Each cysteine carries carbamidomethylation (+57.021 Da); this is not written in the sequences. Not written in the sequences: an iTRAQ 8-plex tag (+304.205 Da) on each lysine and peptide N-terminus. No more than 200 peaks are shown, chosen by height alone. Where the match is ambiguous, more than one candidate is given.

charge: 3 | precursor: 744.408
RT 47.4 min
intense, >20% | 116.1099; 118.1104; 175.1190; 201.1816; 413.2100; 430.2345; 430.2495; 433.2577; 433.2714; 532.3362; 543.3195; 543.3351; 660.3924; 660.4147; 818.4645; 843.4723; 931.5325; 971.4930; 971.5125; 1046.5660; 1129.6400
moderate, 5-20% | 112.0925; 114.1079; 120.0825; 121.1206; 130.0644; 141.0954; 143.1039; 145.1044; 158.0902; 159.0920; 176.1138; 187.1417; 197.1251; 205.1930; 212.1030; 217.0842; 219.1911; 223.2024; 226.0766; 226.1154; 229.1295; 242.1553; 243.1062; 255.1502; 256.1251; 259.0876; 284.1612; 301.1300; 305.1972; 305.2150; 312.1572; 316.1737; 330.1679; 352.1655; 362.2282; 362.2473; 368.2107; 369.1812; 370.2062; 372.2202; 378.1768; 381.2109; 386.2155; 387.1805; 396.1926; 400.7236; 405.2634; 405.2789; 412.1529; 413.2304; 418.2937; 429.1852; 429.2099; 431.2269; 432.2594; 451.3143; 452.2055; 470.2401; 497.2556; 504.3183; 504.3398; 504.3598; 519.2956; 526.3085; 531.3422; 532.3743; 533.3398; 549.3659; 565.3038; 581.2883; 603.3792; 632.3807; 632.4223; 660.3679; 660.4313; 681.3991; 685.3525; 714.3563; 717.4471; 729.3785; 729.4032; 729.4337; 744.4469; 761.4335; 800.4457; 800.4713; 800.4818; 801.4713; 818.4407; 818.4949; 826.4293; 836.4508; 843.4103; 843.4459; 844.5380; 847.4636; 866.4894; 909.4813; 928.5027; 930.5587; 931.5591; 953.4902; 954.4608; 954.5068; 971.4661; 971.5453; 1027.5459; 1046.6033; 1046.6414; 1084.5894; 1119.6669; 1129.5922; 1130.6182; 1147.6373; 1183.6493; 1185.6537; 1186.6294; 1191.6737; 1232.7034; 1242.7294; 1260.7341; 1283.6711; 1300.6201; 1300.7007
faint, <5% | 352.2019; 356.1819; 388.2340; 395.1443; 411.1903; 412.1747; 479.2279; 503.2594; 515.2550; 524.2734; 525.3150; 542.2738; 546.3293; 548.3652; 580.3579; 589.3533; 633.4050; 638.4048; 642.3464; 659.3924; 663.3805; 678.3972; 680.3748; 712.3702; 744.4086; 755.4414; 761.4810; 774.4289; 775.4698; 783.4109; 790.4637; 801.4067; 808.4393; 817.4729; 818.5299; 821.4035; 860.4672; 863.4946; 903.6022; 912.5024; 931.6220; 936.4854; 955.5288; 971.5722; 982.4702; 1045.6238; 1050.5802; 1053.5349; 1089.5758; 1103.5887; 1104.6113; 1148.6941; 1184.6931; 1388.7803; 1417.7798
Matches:
1) GAVQTGLDTIQNWLPGTR (prob. 99%)
Chemical formula: C91[13C]7H159N28[15N]O30 | Explained intensity: 41% | Bonds covered: 15 of 17 | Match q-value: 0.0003 | Protein match: Perilipin 4 (PLIN4, A0ABI8ARC9) | Protein positions: 1336-1353 | Measured neutral mass: 2230.202 Da
Labelled peaks: reporter ion (114.1079), reporter ion (116.1099), reporter ion (118.1104), reporter ion (121.1206), y1-NH3 (158.0902), immonium W (159.0920), y1 (175.1190), QN internal (243.1062), NW internal (301.1300), intact tag (305.2150), LDT-H2O internal (312.1572), LDT internal (330.1679), b1 (362.2282), a2 (405.2789), y4-NH3 (413.2100), QNW internal (429.1852), y4 (430.2345), b2 (433.2714), a3 (504.3398), y5-H2O (525.3150), y5-NH3 (526.3085), b3 (532.3362), b3 M+1 (533.3398), IQNW internal (542.2738), y5 (543.3195), b4 (660.3924), y6-NH3 (712.3702), y6 (729.4032), p^3 (744.4086), b5 (761.4335), b6-H2O (800.4457), b6 (818.4645), y7-NH3 (826.4293), y7 (843.4459), b7 (931.5591), y8-H2O (953.4902), y8-NH3 (954.4608), y8 (971.5125), b8 (1046.5660), y9 (1084.5894), b9-H2O (1129.5922), b9-NH3 (1130.6182), b9 (1147.6373), y10 (1185.6537), b10 (1260.7341), b11 (1388.7803)

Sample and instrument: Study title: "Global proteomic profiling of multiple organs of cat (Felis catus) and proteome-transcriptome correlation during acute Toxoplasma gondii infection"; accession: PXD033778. In terms of species, the sample is from Felis catus. Recorded for this sample: time: 7 days post-infection. Proteolysis was carried out with trypsin. Note that the instrument was TripleTOF 5600.